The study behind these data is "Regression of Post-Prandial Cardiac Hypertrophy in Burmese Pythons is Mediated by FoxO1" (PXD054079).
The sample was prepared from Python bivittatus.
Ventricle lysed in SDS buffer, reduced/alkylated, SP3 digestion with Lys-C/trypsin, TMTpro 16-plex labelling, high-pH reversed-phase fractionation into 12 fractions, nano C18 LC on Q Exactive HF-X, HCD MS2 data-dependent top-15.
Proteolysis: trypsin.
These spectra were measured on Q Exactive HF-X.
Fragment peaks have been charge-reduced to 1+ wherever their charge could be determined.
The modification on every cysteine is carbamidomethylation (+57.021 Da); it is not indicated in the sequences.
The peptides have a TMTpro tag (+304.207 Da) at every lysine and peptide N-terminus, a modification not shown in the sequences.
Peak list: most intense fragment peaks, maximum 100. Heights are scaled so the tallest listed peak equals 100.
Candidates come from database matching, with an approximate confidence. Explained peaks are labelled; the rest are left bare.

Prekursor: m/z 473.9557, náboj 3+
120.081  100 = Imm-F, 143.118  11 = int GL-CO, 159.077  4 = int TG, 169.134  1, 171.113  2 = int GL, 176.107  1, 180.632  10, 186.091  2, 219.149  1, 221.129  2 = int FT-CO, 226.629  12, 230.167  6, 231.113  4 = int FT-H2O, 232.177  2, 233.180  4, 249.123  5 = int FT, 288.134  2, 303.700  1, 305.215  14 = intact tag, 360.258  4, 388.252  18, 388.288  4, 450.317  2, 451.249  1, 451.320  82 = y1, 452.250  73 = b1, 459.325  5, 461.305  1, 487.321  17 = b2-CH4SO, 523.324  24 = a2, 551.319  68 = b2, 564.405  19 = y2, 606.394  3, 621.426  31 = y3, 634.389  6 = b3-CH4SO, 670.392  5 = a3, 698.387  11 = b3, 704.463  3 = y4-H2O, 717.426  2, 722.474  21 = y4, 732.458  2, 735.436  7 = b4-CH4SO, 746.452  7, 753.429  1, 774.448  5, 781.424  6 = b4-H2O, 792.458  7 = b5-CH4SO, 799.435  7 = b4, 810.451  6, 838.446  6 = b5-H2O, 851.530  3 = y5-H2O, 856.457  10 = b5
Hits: {"M(+15.99)VFTGLK": 0.99}
PTMs: oxidation on M1
Elemental formula: C53[13C]14H112N10[15N]4O16S
Theoretical neutral mass: 1418.8453 Da
Precursor error: +0.0 ppm
Bonds covered: 6 of 6
Protein's organism: Python bivittatus
Order not shown by the fragments: none